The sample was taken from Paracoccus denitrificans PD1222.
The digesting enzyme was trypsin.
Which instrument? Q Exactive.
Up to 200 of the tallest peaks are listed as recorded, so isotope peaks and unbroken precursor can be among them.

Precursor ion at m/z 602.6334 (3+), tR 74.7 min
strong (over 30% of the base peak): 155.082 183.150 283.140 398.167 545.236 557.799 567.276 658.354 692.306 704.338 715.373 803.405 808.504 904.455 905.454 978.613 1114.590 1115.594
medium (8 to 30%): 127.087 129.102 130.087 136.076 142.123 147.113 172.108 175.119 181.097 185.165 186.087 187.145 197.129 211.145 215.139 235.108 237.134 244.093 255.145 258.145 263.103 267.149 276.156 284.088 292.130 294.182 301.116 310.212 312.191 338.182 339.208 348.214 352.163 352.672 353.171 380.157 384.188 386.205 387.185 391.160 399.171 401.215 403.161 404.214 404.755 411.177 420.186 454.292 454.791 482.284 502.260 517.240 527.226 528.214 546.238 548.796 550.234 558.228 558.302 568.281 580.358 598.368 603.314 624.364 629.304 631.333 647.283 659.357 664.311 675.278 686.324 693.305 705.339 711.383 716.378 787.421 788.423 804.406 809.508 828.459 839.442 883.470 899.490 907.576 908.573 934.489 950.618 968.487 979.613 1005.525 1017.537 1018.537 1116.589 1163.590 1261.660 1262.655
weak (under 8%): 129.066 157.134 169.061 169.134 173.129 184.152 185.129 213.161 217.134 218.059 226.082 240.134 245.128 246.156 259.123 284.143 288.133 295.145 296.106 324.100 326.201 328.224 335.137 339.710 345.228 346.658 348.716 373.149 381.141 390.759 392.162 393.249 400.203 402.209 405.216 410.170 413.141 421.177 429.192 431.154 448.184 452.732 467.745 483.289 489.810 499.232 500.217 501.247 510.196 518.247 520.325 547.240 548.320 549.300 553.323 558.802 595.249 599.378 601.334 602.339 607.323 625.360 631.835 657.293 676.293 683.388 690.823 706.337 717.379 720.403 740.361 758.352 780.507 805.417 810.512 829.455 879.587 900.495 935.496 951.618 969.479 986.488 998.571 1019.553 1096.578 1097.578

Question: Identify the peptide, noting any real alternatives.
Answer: PGQDFFPLTVHYQEK, probability 0.99

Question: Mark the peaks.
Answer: 1114.590 (y9) | 398.167 (b4) | 704.338 (y5) | 283.140 (b3) | 904.455 (y7) | 692.306 (b6) | 1115.594 (y9+i) | 545.236 (b5) | 567.276 (y4) | 557.799 (y9^2) | 183.150 (internal PL-CO) | 905.454 (y7+i) | 155.082 (b2) | 803.405 (y6) | 301.116 (internal GQD) | 705.339 (y5+i) | 211.145 (internal PL) | 693.305 (b6+i) | 352.672 (y5^2) | 129.102 (y1-H2O) | 197.129 (internal LT-H2O) | 1017.537 (y8) | 127.087 (a2) | 187.145 (internal LT-CO) | 136.076 (imm Y) | 558.302 (y9^2+i) | 267.149 (internal FF-CO) | 130.087 (y1-NH3) | 147.113 (y1) | 258.145 (y2-H2O) | 215.139 (internal LT) | 263.103 (internal DF) | 294.182 (internal PLT-H2O) | 386.205 (y3-H2O) | 276.156 (y2) | 391.160 (internal QDF) | 675.278 (b6-NH3) | 404.214 (y3) | 387.185 (y3-NH3) | 235.108 (internal DF-CO) | 312.191 (internal PLT) | 186.087 (internal GQ) | 380.157 (b4-H2O) | 1116.589 (y9+2i) | 244.093 (internal QD) | 517.240 (a5) | 546.238 (b5+i) | 399.171 (b4+i) | 338.182 (internal TVH) | 1261.660 (y10) | 558.228 (internal HYQE) | 804.406 (y6+i) | 711.383 (internal PLTVHY) | 255.145 (a3) | 1018.537 (y8+i) | 664.311 (a6) | 631.333 (y10^2) | 353.171 (y5^2+i) | 528.214 (b5-NH3) | 686.324 (y5-H2O) | 548.796 (y9-H2O^2) | 527.226 (b5-H2O) | 568.281 (y4+i) | 1262.655 (y10+i) | 237.134 (internal VH) | 292.130 (internal YQ) | 548.320 (internal PLTVH) | 429.192 (internal HYQ) | 1096.578 (y9-H2O) | 448.184 (internal GQDF) | 1097.578 (y9-H2O+i) | 402.209 (y6^2) | 217.134 (internal FP-CO) | 631.835 (y10^2+i) | 381.141 (b4-NH3) | 549.300 (y9-H2O^2+i) | 501.247 (internal TVHY) | 284.143 (b3+i) | 558.802 (y9^2+2i) | 410.170 (internal DFF) | 452.732 (y7^2) | 518.247 (a5+i) | 392.162 (internal QDF+i) | 245.128 (internal FP) | 184.152 (internal PL-CO+i) | 295.145 (internal FF) | 706.337 (y5+2i) | 547.240 (b5+2i) | 405.216 (y3+i)

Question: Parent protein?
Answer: Polyribonucleotide nucleotidyltransferase (pnp, A1B5P9), residues 52 to 66.

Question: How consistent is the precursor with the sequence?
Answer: A theoretical m/z of 602.6334 puts the error at 0.0 ppm.

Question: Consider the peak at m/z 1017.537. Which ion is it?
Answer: m/z 1017.537 = y8; the last 8 residues (LTVHYQEK), charge 1+.